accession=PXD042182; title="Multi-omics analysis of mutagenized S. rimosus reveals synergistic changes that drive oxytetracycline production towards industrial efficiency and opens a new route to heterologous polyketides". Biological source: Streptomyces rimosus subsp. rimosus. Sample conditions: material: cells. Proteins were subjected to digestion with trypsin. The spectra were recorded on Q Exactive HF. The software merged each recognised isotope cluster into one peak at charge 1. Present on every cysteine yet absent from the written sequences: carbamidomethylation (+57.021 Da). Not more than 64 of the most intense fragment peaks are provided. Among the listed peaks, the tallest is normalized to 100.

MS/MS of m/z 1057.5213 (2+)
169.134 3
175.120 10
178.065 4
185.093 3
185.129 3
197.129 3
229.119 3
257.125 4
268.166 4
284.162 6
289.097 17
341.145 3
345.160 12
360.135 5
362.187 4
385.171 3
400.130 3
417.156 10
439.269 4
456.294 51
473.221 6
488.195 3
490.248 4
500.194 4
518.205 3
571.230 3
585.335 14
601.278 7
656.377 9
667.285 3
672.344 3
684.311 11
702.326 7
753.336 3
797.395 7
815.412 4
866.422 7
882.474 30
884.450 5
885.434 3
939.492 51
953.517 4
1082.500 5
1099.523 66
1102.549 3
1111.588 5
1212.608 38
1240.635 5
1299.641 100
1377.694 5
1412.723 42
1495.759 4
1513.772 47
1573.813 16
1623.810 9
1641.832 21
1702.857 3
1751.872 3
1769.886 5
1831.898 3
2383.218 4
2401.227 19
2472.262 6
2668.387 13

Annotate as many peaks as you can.
175.12 [y1]; 456.29 [y4]; 585.34 [y5]; 656.38 [y6]; 882.47 [y8]; 939.49 [y9]; 1099.52 [y10]; 1212.61 [y11]; 1299.64 [y12]; 1412.72 [y13]; 1513.77 [y14]; 1641.83 [y15]; 1769.89 [y16]; 185.13 [b2]; 345.16 [b3]; 473.22 [b4]; 601.28 [b5]; 702.33 [b6]; 815.41 [b7]; 439.27 [y4-NH3]; 1082.50 [y10-NH3]; 1495.76 [y14-H2O]; 1623.81 [y15-H2O]; 1751.87 [y16-H2O]; 684.31 [b6-H2O]; 797.40 [b7-H2O]; 257.13 [QQ internal]; 289.10 [CQ internal]; 360.14 [ACQ internal]; 417.16 [CQQ internal]; 488.20 [ACQQ internal]; 518.21 [CQQT internal]

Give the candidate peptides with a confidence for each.
LACQQTLSLCGPEAEPALR
Certainty: almost certain, 99%

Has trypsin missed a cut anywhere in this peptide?
None.